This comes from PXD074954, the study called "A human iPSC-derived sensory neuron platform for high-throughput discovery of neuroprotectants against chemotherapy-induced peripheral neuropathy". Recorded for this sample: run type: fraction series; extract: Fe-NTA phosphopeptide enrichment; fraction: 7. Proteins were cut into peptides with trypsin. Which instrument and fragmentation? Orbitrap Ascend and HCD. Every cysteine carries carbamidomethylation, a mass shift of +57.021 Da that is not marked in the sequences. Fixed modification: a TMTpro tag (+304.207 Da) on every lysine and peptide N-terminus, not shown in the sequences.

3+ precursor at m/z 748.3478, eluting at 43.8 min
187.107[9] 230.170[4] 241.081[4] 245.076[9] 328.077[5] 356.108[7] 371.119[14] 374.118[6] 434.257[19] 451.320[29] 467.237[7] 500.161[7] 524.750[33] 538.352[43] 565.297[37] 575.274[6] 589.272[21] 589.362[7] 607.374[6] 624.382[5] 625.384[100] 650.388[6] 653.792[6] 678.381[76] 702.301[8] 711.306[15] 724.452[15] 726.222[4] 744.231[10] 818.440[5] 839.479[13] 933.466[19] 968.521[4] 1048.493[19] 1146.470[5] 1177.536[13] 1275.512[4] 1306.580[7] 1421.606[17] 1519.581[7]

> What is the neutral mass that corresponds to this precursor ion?
Evaluating 3 × (m/z − 1.00728) gives 2242.022 Da.

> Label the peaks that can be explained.
  187.107 internal-VS
  245.076 internal-DE
  356.108 internal-DEE-H2O
  374.118 internal-DEE
  434.257 b1
  451.320 y1
  538.352 y2
  565.297 b2
  607.374 y3-H2O
  625.384 y3
  650.388 a3
  678.381 b3
  724.452 y4
  818.440 b5-H3PO4
  839.479 y5
  933.466 b6-H3PO4
  968.521 y6
  1048.493 b7-H3PO4
  1146.470 b7
  1177.536 b8-H3PO4
  1275.512 b8
  1306.580 b9-H3PO4
  1421.606 b10-H3PO4
  1519.581 b10

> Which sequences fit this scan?
EMLAS[Phospho]DDEEDVSSK (very high, 99%)

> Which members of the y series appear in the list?
y1, y2, y3, y4, y5 and y6.

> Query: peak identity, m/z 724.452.
At m/z 724.452: y4, corresponding to the last 4 residues (VSSK), charge 1+.

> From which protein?
Nexilin (NEXN, Q0ZGT2), residues 76 to 89.

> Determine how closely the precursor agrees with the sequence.
Calculated m/z: 748.3476; error: +0.3 ppm.